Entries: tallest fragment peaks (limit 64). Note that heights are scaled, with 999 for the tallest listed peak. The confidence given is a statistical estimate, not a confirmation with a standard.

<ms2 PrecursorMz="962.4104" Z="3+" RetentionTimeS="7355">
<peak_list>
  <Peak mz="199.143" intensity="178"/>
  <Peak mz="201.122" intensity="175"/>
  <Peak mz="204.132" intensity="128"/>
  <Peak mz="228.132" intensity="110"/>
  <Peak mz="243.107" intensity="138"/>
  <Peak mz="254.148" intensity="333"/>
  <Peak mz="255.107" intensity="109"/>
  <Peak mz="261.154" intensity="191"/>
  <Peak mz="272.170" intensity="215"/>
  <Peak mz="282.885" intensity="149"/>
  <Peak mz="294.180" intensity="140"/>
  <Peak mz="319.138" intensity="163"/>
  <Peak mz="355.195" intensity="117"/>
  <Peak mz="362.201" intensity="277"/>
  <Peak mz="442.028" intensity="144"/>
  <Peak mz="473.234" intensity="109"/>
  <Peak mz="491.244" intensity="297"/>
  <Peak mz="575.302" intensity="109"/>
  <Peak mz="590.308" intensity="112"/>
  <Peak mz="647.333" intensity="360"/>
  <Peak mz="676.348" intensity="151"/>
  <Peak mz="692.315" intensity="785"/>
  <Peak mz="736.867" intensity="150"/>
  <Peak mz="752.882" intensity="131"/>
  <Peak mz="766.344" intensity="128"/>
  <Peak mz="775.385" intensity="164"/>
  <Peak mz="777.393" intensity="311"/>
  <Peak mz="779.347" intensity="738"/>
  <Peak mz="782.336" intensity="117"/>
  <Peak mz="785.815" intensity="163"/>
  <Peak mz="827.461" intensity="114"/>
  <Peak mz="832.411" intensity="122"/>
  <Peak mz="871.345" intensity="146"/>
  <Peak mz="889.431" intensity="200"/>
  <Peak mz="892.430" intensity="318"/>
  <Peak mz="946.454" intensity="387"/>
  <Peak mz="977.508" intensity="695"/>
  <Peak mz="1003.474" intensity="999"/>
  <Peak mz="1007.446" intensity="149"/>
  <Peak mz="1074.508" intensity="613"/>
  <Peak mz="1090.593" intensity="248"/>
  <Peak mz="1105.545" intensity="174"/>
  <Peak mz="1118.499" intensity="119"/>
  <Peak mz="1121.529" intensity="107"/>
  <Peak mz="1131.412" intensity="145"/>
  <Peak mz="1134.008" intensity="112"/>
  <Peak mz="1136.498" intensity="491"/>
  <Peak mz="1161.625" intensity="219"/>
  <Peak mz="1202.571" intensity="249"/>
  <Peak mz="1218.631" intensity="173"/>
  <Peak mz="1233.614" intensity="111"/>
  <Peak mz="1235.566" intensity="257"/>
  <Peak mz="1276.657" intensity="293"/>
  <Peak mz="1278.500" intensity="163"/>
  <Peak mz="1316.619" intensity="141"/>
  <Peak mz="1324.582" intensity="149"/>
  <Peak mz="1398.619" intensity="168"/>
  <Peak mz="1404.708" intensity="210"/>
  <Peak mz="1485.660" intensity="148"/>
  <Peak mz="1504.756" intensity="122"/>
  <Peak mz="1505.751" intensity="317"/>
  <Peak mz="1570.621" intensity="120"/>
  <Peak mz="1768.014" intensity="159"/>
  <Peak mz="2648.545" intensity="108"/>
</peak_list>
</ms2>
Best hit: WQHDMFDNGFSGFNGAAGGGGGAGVETGGK
Confidence: very likely
Alternatives: n/a
Modifications: none | Formula: C124H173N37O42S | Share of listed intensity explained: 35% | From protein: Aly/REF export factor (ALYREF, A0A671YM08) | Location: 89-118 | Organism: Sparus aurata
Assignments: 204.132 is y2, 261.154 is y3, 362.201 is y4, 491.244 is y5, 590.308 is y6, 647.333 is y7, 775.385 is y9, 832.411 is y10, 889.431 is y11, 946.454 is y12, 1003.474 is y13, 1074.508 is y14, 1202.571 is y16, 1316.619 is y17, 1131.412 is b9, 1278.500 is b10, 473.234 is y5-H2O, 228.132 is internal AGV, 243.107 is internal NGA, 319.138 is internal NGF

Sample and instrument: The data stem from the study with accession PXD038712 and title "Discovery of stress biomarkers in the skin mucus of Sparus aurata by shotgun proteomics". The sample was prepared from Sparus aurata. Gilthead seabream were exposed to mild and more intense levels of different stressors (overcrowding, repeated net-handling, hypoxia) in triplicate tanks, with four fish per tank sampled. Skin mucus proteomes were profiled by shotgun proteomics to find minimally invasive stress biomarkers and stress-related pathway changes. Recorded for this sample: material: skin mucus; treatment: repeated net-handling. The digest was prepared with trypsin. The spectra were recorded on Q Exactive.